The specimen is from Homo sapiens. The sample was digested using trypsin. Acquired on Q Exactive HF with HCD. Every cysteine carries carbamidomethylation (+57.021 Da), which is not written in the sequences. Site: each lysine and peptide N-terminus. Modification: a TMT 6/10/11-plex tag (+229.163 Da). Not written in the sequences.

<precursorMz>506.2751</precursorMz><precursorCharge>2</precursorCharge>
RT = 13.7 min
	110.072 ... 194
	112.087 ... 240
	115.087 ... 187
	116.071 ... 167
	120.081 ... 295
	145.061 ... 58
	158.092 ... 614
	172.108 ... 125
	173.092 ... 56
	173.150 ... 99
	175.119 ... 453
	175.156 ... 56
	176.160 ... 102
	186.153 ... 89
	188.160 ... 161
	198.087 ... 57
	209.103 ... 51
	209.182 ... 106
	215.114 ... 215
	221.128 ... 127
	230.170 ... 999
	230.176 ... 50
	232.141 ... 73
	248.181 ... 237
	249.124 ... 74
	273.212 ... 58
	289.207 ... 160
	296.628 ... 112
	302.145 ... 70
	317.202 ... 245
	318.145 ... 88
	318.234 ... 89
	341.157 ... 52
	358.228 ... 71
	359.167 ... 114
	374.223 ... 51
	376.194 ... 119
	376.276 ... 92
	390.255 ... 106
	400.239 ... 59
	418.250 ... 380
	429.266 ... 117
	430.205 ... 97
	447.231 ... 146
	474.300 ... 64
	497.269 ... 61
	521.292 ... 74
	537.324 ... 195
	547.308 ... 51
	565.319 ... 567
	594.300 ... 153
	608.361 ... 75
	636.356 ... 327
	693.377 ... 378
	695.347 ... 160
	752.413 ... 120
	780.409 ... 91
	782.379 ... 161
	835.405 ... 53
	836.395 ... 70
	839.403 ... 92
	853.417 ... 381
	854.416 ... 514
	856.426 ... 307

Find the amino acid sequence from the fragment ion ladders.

The 2+ precursor ion, m/z 506.2751, has neutral mass 1010.536 Da.

From the C-terminus, the y series, with water plus one proton (19.018) as its origin:
y1 175.119: +156.101 = R
y2 232.141: +57.022 = G
y4 376.194: +144.053 = a gap that could be G + S
y5 447.231: +71.037 = A
y6 594.300: +147.069 = F
y7 695.347: +101.047 = T
Step from the last y ion to MH+: 316.20 = S with the terminal +229.16

From a start of one proton (1.007), the b ions read from the N-terminal end:
b1 317.202: +316.195 = S with the terminal +229.16
b2 418.250: +101.048 = T
b3 565.319: +147.069 = F
b4 636.356: +71.037 = A
b5 693.377: +57.021 = G
b6 780.409: +87.032 = S
Taking water and the last b ion from MH+ leaves 213.12 = a gap that could be G + R, or N + V

The match is STFAGSGR (calculated mass 1010.535 Da).

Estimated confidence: 0.99
Peak identities:
230.170: intact tag
158.092: y1-NH3
565.319: b3
175.119: y1
418.250: b2
693.377: b5
636.356: b4
120.081: immonium F
317.202: b1
112.087: immonium R-NH3
215.114: y2-NH3
537.324: a3
289.207: a1
695.347: y7
594.300: y6
447.231: y5
221.128: int TF-CO
752.413: a6
376.194: y4
359.167: y4-NH3
390.255: a2
430.205: y5-NH3
780.409: b6
608.361: a4
249.124: int TF
232.141: y2
302.145: y3-NH3
497.269: precursor-H2O++
400.239: b2-H2O
145.061: int GS
547.308: b3-H2O